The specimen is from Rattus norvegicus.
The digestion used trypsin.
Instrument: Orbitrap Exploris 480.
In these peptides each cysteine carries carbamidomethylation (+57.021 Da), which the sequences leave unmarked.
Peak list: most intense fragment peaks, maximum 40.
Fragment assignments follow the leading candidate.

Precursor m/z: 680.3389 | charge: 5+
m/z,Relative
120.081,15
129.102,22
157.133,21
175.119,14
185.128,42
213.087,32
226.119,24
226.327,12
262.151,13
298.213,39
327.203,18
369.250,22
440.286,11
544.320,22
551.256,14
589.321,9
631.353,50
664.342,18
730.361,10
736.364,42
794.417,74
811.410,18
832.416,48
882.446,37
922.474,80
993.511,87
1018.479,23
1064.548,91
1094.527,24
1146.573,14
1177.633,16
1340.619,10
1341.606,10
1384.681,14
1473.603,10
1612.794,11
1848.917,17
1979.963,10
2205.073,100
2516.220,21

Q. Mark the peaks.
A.
120.08  Imm-F
175.12  y1
262.15  y2
551.26  b6
664.34  b7
811.41  b8
832.42  y7
882.45  b9
1018.48  y9
1094.53  b11
1146.57  y10
1384.68  y12
1612.79  y14
1848.92  y16
1979.96  y17
2205.07  y19
2516.22  y22

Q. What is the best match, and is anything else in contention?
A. GGAEVHIFAPDVPQMHVIDHTKGEPSEKESR
Confidence: high, 99%

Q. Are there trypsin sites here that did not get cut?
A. Yes, 2: after K22 and K28.

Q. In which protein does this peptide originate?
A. ES1 protein homolog, mitochondrial (P56571), residues 71 to 101 (not unique: other genes encoding it, 1).

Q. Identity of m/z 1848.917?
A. The m/z 1848.917 peak is y16, meaning the last 16 residues (HVIDHTKGEPSEKESR), charge 1+.